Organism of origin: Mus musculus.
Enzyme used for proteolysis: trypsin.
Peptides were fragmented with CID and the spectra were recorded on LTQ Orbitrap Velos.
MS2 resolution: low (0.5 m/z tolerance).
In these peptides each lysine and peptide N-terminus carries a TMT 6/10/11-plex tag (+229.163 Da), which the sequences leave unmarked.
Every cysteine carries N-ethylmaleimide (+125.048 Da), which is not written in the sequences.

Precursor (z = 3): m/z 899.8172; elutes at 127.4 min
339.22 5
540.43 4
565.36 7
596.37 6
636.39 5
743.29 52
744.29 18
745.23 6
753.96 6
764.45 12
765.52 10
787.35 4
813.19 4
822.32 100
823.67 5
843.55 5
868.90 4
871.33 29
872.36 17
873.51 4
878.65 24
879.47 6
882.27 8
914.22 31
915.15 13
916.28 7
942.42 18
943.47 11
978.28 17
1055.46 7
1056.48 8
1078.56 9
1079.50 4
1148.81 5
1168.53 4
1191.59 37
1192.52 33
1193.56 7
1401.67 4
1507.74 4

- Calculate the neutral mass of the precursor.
  From (m/z − 1.00728) × 3 we get 2696.430 Da.

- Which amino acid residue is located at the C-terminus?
  The residue is arginine (R).

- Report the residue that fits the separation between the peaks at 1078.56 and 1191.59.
  They sit 113.03 apart, and that matches leucine or isoleucine (L/I) (residue mass 113.08).

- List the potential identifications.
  {"NADGSIQYLPIQLLAQPTAACR": 0.99}

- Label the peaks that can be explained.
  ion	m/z
b9^2+	596.37
y6	743.29
y6 isotope	744.29
y13^2+	753.96
b6	787.35
b13^2+	822.32
y7	871.33
y7 isotope	872.36
b14^2+	878.65
b15^2+	914.22
y8	942.42
y8 isotope	943.47
b16^2+	978.28
y9	1055.46
y18^2+	1056.48
b8	1078.56
b8 isotope	1079.50
y10	1168.53
b9	1191.59
b9 isotope	1192.52
b11	1401.67

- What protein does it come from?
  Unconventional myosin-IXb (Myo9b, Q9QY06), residues 113 to 134.

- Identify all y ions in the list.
  y6, y7, y8, y9, y10, y13 and y18.

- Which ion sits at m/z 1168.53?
  The ion y10 accounts for m/z 1168.53: the last 10 residues (LLAQPTAACR), charge 1+.

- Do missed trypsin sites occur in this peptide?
  Missed cleavages: none.